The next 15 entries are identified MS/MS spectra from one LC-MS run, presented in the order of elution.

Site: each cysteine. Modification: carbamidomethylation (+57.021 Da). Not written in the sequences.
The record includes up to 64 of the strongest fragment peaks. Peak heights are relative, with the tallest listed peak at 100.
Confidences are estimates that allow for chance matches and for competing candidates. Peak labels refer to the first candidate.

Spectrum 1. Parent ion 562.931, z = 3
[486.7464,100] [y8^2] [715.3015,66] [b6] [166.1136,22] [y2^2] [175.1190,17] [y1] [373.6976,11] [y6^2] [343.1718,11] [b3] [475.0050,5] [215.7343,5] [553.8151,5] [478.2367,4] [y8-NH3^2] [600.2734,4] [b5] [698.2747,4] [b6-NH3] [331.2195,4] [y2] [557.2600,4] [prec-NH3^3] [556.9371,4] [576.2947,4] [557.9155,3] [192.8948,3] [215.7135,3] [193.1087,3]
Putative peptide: RADQEDPESAQERR
Match confidence: 90%
Observed mass: 1685.771 Da

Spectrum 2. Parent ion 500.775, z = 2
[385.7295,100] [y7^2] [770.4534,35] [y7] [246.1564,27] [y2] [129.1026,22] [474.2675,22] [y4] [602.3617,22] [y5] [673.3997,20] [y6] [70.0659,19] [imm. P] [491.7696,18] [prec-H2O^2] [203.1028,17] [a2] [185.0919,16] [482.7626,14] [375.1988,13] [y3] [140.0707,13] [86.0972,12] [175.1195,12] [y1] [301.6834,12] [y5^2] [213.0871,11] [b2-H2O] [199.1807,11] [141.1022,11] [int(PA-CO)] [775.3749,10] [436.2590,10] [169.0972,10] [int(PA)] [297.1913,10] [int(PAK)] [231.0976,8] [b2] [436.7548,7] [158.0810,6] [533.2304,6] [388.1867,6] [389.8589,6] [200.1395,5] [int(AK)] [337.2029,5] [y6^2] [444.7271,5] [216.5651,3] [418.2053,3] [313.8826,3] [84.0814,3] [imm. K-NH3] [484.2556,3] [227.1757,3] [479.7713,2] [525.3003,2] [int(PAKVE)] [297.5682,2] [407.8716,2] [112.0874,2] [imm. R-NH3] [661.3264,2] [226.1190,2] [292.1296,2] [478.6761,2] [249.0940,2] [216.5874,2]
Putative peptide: ETPAKVEAR
Match confidence: 99%
Observed mass: 999.535 Da

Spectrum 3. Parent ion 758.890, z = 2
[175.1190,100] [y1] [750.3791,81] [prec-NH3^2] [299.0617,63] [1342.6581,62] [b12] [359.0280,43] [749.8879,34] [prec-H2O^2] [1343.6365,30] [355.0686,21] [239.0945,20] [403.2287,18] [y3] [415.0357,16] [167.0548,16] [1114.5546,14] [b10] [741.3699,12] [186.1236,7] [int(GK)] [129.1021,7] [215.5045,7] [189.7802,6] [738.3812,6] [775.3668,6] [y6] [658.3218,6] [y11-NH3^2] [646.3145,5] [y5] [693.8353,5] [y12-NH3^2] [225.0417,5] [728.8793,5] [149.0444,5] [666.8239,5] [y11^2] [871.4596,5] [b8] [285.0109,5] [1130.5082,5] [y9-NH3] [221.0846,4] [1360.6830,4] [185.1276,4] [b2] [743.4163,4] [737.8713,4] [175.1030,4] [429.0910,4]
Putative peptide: IAGKSERENELDR
Match confidence: 90%
Observed mass: 1515.765 Da

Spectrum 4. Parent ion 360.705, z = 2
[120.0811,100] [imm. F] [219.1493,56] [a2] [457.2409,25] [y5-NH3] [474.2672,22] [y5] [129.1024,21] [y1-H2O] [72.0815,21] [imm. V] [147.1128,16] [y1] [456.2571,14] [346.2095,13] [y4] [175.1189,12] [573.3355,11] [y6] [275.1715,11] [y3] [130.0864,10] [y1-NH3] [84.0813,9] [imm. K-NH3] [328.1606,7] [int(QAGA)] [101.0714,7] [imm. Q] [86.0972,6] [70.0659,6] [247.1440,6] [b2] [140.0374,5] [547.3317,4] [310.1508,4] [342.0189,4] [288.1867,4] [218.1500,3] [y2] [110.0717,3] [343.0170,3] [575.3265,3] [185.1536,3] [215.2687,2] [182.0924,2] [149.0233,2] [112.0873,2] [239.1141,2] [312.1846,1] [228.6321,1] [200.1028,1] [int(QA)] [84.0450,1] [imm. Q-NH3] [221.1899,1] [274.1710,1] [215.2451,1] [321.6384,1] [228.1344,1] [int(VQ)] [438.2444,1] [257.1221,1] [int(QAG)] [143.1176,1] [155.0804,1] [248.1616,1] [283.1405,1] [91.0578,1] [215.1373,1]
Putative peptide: FVQAGAK
Match confidence: 99%
Observed mass: 719.395 Da

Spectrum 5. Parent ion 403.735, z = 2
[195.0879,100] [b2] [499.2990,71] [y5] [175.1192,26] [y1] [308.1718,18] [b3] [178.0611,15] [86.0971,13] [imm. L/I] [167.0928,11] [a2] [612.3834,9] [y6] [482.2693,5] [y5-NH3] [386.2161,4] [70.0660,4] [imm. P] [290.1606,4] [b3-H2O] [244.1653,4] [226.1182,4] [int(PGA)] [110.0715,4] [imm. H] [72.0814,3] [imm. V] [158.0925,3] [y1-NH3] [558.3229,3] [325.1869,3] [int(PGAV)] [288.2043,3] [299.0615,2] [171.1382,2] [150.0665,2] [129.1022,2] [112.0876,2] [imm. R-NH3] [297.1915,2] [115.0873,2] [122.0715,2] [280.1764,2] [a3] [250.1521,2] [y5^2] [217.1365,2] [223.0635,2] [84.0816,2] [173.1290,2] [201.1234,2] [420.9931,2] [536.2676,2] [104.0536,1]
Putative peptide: GHIPGAVR
Match confidence: 90%
Observed mass: 805.455 Da

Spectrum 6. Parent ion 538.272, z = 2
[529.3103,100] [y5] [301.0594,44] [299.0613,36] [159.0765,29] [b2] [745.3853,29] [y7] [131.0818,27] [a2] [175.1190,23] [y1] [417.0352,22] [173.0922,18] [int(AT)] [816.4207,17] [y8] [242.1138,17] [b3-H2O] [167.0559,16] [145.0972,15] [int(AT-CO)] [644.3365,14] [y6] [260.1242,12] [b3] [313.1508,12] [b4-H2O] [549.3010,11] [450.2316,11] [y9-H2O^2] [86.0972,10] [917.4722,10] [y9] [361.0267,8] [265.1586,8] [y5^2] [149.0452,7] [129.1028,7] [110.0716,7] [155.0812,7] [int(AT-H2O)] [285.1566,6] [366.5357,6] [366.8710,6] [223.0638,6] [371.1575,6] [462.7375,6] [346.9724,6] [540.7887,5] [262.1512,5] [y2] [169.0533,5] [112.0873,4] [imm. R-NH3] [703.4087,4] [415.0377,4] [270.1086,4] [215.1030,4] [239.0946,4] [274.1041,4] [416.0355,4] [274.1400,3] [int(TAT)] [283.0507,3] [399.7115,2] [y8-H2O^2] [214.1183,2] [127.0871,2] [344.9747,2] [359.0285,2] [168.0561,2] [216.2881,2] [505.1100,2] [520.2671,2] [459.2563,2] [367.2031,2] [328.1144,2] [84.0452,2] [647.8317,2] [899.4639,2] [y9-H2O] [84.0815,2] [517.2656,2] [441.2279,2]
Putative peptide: SATATDPAVSR
Match confidence: 99%
Observed mass: 1074.529 Da

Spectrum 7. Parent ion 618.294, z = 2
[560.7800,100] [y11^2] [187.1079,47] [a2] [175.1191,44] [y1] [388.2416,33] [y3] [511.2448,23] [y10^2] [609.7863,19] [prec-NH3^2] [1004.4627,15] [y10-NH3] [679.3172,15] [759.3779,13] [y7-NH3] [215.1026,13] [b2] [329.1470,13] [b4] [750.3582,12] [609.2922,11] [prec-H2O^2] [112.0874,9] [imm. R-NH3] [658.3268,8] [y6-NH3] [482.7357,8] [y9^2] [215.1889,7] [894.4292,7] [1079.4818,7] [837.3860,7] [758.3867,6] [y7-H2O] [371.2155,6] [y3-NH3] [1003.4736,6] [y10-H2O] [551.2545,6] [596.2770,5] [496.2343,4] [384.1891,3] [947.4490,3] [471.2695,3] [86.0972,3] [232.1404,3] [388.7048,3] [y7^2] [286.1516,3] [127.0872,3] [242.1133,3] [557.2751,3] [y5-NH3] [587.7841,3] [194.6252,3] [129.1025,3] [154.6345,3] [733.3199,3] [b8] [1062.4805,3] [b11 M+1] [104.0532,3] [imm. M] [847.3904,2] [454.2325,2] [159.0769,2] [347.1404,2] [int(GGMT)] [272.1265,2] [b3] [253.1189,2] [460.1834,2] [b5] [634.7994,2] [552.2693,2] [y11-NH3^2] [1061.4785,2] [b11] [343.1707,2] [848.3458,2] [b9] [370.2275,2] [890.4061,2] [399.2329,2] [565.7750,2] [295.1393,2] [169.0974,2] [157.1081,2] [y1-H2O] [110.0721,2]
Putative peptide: DVGGMTTADGRR
Match confidence: 99%
Observed mass: 1234.573 Da

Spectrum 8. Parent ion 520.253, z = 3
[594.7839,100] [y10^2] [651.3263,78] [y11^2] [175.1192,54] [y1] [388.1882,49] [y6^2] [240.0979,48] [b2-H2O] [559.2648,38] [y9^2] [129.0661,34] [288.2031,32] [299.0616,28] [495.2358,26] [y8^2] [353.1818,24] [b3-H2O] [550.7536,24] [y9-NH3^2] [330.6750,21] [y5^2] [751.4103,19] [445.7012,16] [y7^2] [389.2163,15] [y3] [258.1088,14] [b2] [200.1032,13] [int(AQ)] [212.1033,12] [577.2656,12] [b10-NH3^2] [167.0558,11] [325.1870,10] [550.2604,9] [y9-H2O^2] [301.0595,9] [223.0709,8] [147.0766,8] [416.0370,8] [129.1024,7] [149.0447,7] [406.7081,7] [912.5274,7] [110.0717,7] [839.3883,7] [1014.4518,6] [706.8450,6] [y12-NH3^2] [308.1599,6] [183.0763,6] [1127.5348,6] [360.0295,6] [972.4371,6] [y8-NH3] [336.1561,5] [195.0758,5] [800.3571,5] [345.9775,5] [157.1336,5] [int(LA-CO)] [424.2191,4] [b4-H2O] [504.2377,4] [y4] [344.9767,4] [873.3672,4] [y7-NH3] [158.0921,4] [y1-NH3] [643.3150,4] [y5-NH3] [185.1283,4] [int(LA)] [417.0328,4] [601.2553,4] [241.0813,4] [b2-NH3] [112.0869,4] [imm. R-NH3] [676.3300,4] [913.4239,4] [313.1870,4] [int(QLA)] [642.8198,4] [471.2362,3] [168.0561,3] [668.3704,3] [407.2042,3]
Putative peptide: EQLAQVDDRDVDR
Match confidence: 99%
Observed mass: 1557.737 Da

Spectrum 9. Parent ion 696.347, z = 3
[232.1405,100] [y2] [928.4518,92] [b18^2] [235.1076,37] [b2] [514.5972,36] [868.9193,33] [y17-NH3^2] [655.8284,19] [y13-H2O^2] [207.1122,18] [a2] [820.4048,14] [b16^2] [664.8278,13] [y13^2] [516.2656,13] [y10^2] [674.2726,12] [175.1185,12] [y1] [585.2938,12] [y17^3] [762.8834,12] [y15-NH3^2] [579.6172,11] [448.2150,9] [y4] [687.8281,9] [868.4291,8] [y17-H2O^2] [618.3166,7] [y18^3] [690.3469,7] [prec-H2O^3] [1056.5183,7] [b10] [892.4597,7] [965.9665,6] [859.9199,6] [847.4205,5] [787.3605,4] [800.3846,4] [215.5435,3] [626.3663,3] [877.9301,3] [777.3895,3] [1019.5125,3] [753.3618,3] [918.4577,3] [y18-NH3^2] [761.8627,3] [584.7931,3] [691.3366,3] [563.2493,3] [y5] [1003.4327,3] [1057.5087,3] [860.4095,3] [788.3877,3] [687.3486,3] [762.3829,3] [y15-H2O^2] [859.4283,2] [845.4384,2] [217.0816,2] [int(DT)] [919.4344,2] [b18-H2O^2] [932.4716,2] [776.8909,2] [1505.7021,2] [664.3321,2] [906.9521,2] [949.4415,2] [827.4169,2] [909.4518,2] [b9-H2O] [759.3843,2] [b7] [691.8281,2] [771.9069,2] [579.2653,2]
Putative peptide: AYVPDGRPAEGAALRDTDGR
Match confidence: 90%
Observed mass: 2086.019 Da

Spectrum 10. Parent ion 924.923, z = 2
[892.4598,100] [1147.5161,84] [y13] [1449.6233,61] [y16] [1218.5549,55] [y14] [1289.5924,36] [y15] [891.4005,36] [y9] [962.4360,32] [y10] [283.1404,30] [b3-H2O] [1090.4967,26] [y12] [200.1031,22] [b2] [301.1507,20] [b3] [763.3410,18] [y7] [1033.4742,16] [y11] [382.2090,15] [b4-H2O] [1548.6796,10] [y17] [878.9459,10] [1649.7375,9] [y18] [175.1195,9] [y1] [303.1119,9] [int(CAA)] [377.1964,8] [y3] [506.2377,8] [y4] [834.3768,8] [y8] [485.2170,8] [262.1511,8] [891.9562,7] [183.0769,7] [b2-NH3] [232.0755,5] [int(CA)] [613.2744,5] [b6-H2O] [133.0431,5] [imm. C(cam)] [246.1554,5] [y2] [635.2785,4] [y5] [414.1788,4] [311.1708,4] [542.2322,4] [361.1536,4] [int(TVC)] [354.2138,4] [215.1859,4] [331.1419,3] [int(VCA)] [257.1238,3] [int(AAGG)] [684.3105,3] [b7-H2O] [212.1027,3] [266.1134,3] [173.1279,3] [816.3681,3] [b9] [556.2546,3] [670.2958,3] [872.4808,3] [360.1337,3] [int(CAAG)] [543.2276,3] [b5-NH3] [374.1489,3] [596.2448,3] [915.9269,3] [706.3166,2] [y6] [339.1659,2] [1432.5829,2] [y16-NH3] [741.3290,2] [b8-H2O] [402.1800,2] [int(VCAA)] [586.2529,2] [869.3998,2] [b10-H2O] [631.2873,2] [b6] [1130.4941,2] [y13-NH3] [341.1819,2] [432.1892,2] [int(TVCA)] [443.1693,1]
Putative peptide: AQTVCAAGGAAGAGAEEMAR
Match confidence: 99%
Observed mass: 1847.831 Da

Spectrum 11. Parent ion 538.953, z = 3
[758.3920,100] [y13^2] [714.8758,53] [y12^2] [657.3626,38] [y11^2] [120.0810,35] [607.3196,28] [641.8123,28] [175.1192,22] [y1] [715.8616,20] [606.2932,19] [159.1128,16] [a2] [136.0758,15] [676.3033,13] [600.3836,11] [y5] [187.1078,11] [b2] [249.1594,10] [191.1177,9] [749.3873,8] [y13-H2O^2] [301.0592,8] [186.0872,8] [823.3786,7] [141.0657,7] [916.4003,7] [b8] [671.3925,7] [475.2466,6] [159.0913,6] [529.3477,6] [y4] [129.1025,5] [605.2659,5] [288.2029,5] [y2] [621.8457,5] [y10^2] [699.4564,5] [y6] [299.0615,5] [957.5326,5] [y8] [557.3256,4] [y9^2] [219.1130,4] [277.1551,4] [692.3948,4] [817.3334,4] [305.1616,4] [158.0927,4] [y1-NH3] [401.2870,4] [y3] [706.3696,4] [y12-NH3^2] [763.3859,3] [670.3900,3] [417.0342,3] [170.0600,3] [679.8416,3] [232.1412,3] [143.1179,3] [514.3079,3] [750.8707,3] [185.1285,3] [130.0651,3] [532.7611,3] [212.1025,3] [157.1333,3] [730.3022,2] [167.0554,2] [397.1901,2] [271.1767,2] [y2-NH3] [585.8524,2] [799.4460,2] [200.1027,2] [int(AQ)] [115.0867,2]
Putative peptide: VSDAEREEVAQLLR
Match confidence: 99%
Observed mass: 1613.837 Da

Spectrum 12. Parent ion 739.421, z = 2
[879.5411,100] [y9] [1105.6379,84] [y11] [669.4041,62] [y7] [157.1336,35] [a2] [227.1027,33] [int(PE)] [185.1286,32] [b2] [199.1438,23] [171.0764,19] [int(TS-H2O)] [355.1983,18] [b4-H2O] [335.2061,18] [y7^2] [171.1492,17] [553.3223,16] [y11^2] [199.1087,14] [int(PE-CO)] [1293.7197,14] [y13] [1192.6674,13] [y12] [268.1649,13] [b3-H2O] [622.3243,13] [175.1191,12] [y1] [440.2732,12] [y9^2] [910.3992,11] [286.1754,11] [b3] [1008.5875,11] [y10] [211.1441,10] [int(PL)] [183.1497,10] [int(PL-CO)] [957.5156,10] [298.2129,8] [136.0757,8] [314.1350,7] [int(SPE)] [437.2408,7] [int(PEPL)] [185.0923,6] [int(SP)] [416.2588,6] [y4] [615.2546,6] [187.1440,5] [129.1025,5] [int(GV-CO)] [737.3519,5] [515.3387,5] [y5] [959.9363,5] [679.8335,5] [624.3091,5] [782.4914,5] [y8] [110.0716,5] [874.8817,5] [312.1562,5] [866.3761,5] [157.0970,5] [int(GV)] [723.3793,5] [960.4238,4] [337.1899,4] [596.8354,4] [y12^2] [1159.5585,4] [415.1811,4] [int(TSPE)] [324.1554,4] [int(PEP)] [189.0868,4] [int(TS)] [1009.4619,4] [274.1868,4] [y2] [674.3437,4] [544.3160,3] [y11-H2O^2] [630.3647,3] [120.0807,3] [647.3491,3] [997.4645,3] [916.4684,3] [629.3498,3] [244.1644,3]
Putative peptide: AITSPEPLPGVAAVR
Match confidence: 99%
Observed mass: 1476.827 Da

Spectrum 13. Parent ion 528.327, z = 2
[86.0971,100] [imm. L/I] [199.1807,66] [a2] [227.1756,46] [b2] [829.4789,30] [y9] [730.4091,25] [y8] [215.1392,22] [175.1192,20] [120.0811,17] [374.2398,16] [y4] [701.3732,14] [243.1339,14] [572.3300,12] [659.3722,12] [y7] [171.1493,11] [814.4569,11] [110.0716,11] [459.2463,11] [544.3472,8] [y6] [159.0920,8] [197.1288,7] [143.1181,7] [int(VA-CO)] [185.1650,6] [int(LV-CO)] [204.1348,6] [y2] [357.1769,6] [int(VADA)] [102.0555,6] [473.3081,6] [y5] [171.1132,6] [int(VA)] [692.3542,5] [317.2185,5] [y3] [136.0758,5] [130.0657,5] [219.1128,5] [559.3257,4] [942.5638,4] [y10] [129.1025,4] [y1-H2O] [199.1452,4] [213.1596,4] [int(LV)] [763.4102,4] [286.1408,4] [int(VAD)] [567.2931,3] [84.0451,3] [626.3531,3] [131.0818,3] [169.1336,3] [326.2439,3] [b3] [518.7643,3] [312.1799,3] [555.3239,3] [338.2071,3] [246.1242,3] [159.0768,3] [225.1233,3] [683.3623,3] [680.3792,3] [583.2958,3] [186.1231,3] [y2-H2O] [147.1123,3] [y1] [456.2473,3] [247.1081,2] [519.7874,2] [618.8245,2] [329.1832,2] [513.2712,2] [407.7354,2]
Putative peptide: ILVADAVGLGK
Match confidence: 99%
Observed mass: 1054.639 Da
Further peaks fit a co-eluting peptide: ELLEIFHR, 2+, precursor 528.80. Ions: 175.12 (y1); 243.13 (b2); 312.18 (y2); 459.25 (y3); 572.33 (y4); 701.37 (y5); 814.46 (y6)

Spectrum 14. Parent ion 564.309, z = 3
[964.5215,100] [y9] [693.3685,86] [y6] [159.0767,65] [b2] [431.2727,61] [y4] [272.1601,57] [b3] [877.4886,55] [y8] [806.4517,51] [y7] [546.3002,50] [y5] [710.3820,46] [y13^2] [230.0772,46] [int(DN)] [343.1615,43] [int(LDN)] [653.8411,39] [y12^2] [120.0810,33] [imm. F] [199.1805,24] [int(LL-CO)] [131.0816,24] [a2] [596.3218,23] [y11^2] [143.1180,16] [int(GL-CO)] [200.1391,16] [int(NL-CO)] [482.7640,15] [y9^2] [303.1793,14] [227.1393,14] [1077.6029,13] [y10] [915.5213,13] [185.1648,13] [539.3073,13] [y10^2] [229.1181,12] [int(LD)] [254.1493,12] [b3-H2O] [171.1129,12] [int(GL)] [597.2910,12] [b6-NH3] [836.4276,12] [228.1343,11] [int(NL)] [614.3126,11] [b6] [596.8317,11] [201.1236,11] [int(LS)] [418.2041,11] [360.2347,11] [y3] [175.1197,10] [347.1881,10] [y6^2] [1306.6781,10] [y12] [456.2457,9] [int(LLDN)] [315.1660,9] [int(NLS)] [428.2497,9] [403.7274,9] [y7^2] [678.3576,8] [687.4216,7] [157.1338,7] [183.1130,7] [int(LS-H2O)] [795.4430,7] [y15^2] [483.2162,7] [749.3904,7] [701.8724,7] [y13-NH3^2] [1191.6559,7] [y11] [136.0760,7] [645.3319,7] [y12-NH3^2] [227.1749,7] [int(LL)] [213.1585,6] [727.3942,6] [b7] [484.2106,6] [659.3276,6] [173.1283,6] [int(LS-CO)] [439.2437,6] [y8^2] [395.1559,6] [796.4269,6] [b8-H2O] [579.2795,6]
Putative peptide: TGLLDNLSALFDAGRK
Match confidence: 99%
Observed mass: 1689.905 Da

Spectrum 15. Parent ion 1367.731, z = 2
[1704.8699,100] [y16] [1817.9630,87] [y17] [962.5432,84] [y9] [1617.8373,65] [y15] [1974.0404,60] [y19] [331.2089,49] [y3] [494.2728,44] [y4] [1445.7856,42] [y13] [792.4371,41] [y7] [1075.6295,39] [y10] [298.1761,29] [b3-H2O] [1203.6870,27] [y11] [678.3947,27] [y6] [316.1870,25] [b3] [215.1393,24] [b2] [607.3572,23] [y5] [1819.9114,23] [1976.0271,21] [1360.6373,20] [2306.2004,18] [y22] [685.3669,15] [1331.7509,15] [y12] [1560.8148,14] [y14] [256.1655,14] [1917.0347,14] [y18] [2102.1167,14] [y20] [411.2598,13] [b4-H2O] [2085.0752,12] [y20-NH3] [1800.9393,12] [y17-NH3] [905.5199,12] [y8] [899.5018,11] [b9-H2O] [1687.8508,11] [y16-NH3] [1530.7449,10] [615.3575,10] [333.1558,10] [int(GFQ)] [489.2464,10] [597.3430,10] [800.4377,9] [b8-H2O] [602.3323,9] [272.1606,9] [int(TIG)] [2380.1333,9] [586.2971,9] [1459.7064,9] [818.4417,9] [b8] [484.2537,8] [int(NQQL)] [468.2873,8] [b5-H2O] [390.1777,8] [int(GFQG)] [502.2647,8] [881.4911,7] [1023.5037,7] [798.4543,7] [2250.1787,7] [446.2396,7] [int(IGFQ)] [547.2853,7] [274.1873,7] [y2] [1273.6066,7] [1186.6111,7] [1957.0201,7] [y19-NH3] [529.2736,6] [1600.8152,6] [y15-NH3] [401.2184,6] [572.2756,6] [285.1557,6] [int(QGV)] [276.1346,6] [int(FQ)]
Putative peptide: TITIGFQGVLSGDNQQLGLNALYGVR
Match confidence: 99%
Observed mass: 2733.447 Da

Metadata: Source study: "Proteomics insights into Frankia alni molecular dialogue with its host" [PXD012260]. Species: Frankia alni ACN14a. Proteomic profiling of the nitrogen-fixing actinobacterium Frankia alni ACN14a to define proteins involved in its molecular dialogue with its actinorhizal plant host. Conditions of this sample: strain: ACN14a. Enzyme: trypsin. Measured on Q Exactive.